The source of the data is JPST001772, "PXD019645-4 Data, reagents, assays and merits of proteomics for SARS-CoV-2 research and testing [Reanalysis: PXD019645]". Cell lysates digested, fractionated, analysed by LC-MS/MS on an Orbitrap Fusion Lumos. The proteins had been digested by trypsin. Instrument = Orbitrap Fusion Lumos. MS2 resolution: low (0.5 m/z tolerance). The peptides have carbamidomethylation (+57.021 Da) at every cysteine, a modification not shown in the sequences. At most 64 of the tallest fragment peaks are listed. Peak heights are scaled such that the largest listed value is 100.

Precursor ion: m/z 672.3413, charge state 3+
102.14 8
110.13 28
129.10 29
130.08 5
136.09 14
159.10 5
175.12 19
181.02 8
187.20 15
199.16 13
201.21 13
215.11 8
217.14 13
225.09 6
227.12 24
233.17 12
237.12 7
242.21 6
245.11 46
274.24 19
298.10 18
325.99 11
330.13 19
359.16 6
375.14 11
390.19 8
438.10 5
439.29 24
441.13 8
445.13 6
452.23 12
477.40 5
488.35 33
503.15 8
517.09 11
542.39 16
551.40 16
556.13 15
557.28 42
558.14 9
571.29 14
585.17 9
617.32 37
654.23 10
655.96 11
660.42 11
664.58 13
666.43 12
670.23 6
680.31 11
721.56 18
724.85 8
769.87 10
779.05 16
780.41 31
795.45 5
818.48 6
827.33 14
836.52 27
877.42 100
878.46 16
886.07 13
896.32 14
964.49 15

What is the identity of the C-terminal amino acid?
R (arginine).

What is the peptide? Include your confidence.
  EDVDDIKVHSPYEISIR (high)

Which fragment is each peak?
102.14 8 a1
110.13 28 Imm-H
129.10 29 none
130.08 5 none
136.09 14 Imm-Y
159.10 5 none
175.12 19 y1
181.02 8 none
187.20 15 none
199.16 13 none
201.21 13 none
215.11 8 none
217.14 13 a2
225.09 6 none
227.12 24 b2-H2O
233.17 12 none
237.12 7 none
242.21 6 none
245.11 46 b2
274.24 19 none
298.10 18 none
325.99 11 none
330.13 19 none
359.16 6 none
375.14 11 y3
390.19 8 none
438.10 5 none
439.29 24 y7++
441.13 8 b4-H2O
445.13 6 none
452.23 12 none
477.40 5 none
488.35 33 y4
503.15 8 none
517.09 11 none
542.39 16 none
551.40 16 y9++
556.13 15 b5-H2O
557.28 42 none
558.14 9 none
571.29 14 none
585.17 9 none
617.32 37 y5
654.23 10 none
655.96 11 y11-H2O++
660.42 11 none
664.58 13 none
666.43 12 precursor-H2O+++
670.23 6 b6-NH3
680.31 11 none
721.56 18 y12++
724.85 8 none
769.87 10 none
779.05 16 y13++
780.41 31 y6
795.45 5 none
818.48 6 none
827.33 14 none
836.52 27 y14++
877.42 100 y7
878.46 16 y7 isotope
886.07 13 y15++
896.32 14 none
964.49 15 y8

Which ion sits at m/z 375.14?
The peak at m/z 375.14 belongs to y3, i.e. the last 3 residues (SIR), charge 1+.

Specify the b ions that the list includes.
b2.